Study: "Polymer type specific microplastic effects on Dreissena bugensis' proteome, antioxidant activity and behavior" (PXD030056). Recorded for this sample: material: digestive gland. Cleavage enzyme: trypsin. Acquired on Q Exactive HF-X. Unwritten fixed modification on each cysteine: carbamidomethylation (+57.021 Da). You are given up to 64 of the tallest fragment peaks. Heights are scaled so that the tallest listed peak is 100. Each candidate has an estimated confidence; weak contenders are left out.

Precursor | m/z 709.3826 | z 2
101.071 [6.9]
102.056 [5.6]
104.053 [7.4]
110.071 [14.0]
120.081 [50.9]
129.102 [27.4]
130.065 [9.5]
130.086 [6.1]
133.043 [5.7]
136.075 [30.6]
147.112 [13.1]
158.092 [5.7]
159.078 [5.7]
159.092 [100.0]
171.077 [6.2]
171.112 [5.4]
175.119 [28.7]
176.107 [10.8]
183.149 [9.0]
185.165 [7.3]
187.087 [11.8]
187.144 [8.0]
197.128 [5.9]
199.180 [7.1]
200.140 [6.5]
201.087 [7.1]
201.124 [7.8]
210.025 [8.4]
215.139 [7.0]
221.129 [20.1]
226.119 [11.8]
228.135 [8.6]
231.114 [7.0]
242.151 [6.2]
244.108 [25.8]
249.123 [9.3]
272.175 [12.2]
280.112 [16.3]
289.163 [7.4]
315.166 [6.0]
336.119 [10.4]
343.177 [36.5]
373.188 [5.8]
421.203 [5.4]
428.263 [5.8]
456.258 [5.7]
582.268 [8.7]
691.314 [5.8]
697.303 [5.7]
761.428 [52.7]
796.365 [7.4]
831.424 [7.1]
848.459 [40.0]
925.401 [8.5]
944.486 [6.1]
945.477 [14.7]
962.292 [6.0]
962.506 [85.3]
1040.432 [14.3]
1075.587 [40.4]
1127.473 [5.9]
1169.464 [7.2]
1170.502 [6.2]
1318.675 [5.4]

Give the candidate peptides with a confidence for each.
VGWLNSPNVYIR - almost certain

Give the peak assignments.
129.102 -> a2; 136.075 -> Imm-Y; 158.092 -> y1-NH3; 159.092 -> Imm-W; 175.119 -> y1; 200.140 -> int(LN-CO); 228.135 -> int(LN); 244.108 -> int(GW); 315.166 -> int(LNS); 343.177 -> b3; 428.263 -> a4; 456.258 -> b4; 761.428 -> y6; 831.424 -> y7-NH3; 848.459 -> y7; 944.486 -> y8-H2O; 945.477 -> y8-NH3; 962.506 -> y8; 1075.587 -> y9; 1318.675 -> y11

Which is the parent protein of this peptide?
Class II aldolase/adducin N-terminal domain-containing protein (DPMN_165753, A0A9D4ITJ5, Dreissena polymorpha), residues 280 to 291.

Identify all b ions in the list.
b3 and b4.

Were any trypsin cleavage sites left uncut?
No missed cleavages.